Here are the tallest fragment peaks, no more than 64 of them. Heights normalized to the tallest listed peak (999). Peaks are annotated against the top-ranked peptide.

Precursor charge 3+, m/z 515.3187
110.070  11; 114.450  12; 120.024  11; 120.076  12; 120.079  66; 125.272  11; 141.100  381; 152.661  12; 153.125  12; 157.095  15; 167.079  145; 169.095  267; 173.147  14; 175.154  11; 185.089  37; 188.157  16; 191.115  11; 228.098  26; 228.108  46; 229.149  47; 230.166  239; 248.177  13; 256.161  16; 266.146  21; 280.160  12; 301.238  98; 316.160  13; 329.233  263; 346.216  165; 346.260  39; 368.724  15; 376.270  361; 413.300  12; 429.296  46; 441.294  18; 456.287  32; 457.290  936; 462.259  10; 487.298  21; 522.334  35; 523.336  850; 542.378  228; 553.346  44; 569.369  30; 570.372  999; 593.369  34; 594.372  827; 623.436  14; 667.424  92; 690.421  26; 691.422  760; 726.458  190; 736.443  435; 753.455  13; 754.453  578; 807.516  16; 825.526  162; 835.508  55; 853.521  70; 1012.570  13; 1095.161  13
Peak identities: 376.270 y1 +K[TMT6plex]; 523.336 y2 +F; 594.372 y3 +A; 691.422 y4 +P; 346.216 y4++; 329.233 b1 +[TMT6plex]-V; 457.290 b2 +Q; 570.372 b3 +L; 667.424 b4 +P; 754.453 b5 +S; 853.521 b6 +V; 553.346 b3-NH3; 736.443 b5-H2O; 835.508 b6-H2O; 301.238 a1; 429.296 a2; 542.378 a3; 726.458 a5; 825.526 a6; 141.100 int PA-CO; 157.095 int PS-CO; 167.079 int PS-H2O; 169.095 int PA; 185.089 int PS; 316.160 int PAF; 120.079 imm F; 230.166 whole tag
Likeliest peptide: [TMT6plex]-VQLPSVPAFK[TMT6plex] (confidence 99%)
Modifications: a TMT 6/10/11-plex tag on the N-terminus and a TMT 6/10/11-plex tag on K10
Monoisotopic mass: 1542.9539 Da
Mass error: -12.7 ppm
Cleavages seen: 9 of 9

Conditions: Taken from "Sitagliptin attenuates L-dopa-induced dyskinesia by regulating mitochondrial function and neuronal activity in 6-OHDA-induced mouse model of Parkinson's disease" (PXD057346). The biological source of the sample is Mus musculus. Conditions of this sample: run type: fraction series; material: striatum; mixed conditions: vehicle + L-dopa and sitagliptin + L-dopa; fraction: fraction 03. Enzymatic digestion was performed using trypsin. Acquisition: HCD on Orbitrap Exploris 240.